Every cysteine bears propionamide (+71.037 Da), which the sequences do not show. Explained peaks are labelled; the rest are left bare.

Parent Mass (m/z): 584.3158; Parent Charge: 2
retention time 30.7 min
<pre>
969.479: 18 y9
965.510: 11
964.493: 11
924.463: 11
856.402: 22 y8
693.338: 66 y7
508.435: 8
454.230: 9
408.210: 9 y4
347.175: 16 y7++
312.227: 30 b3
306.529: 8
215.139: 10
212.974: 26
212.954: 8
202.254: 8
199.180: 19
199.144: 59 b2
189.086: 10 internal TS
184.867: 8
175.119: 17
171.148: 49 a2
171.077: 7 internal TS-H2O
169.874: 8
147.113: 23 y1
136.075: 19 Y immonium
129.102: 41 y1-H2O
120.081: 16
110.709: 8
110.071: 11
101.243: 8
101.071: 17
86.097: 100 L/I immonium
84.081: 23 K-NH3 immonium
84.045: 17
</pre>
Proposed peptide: VVLYPTSSSSK
Est. probability: 99%
Modifications: none; Elemental formula: C52H86N12O18; Calculated monoisotopic mass: 1166.6183 Da; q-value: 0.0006; Species: Bos taurus; Neutral mass: 1166.617 Da; Residues whose order the peaks leave open: P5-S7

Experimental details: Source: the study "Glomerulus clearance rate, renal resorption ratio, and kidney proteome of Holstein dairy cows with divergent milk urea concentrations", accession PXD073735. Sample species: Bos taurus. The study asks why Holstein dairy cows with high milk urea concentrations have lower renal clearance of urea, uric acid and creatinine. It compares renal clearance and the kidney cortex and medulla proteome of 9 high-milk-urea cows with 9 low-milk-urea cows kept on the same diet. Digest: trypsin. Acquisition instrument: Q Exactive HF.